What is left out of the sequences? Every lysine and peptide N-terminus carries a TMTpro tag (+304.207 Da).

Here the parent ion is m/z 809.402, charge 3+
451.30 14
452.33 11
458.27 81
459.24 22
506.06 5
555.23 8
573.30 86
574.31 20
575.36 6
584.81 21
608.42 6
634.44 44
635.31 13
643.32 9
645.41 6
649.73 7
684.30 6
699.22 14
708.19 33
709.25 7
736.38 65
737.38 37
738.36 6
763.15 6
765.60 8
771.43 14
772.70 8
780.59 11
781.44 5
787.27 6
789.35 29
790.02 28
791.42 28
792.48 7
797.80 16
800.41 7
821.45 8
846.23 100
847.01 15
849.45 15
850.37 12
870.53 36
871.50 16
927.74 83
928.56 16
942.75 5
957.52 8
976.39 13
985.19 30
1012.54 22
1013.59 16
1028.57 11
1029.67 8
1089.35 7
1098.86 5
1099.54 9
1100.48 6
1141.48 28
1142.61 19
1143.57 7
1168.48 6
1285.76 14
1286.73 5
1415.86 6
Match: M(ox)VGYVSAGTVEYLYDPEGR
Estimated confidence: firm, 99%
Modified residues: oxidation on M1; Elemental formula: C102[13C]7H165N23[15N]2O35S; Monoisotopic mass: 2425.1796 Da; Backbone bonds with an ion: 11 of 18; Measured neutral mass: 2425.184 Da
Assignments: 458.27 y4, 459.24 y4 13C, 555.23 y5-H2O, 573.30 y5, 574.31 y5 13C, 584.81 b9-H2O²⁺, 608.42 b3, 634.44 b10-H2O²⁺, 643.32 b10²⁺, 708.19 b11²⁺, 736.38 y6, 737.38 y6 13C, 771.43 b4, 780.59 b12-H2O²⁺, 789.35 b12²⁺, 846.23 b13²⁺, 849.45 y7, 870.53 b5, 871.50 b5 13C, 927.74 b14²⁺, 957.52 b6, 985.19 b15²⁺, 1012.54 y8, 1013.59 y8 13C, 1028.57 b7, 1029.67 b7 13C, 1141.48 y9, 1142.61 y9 13C, 1285.76 b10, 1286.73 b10 13C

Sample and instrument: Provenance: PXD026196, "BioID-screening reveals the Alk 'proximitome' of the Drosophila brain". Species sampled: Drosophila melanogaster. Experimental condition: material: larval brain; extract: streptavidin pull-down of biotinylated proteins. Digest: trypsin. Acquisition: CID on Orbitrap Fusion Lumos. Fragment m/z values are accurate only to about 0.5.